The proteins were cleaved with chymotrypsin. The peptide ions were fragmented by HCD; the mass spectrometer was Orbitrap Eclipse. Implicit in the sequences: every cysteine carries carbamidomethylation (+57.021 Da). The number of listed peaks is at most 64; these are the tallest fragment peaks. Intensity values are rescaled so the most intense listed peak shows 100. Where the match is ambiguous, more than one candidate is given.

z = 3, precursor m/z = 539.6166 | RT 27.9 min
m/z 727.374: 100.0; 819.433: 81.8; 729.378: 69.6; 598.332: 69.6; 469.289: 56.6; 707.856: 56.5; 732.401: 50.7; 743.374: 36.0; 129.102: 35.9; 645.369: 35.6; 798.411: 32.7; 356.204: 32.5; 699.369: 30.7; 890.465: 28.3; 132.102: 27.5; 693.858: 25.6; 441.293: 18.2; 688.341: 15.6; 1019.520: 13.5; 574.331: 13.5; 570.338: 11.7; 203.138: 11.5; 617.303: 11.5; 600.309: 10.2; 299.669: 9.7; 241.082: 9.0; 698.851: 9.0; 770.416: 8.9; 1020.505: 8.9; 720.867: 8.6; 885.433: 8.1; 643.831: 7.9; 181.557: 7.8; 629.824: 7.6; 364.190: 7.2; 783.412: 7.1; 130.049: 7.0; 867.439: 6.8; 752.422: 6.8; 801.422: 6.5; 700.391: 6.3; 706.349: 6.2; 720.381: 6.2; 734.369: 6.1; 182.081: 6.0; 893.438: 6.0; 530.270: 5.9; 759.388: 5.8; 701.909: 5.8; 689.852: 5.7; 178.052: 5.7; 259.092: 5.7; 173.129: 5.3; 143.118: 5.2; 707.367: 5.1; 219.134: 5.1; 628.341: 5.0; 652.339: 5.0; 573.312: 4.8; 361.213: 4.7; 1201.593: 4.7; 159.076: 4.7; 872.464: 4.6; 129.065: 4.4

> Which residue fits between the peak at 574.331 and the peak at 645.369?
The difference is 71.038, which corresponds to alanine (A), residue mass 71.037.

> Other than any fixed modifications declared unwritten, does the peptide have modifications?
No reportable modification.

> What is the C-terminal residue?
The residue is leucine or isoleucine (L/I).

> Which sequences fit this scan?
RAQLEEASSARSQAL (confidence 0.99)

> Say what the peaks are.
132.102 = y1, 203.138 = y2, 574.331 = y5, 645.369 = y6, 732.401 = y7, 819.433 = y8, 890.465 = y9, 1019.520 = y10, 356.204 = b3, 469.289 = b4, 598.332 = b5, 299.669 = b5^2, 727.374 = b6, 364.190 = b6^2, 798.411 = b7, 600.309 = b11^2, 643.831 = b12^2, 707.856 = b13^2, 743.374 = b14^2, 628.341 = y6-NH3, 801.422 = y8-H2O, 872.464 = y9-H2O, 867.439 = b8-H2O, 698.851 = b13-H2O^2, 734.369 = b14-H2O^2, 441.293 = a4, 570.338 = a5, 770.416 = a7, 159.076 = int AS, 241.082 = int EE-H2O, 259.092 = int EE

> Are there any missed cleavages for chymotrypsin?
Yes: after L4 (1 in all).

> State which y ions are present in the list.
y1, y2, y5, y6, y7, y8, y9 and y10.

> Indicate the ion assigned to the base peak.
The ion b6 accounts for m/z 727.374: the first 6 residues (RAQLEE), charge 1+.

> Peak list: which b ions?
b3, b4, b5, b6, b7, b11, b12, b13 and b14.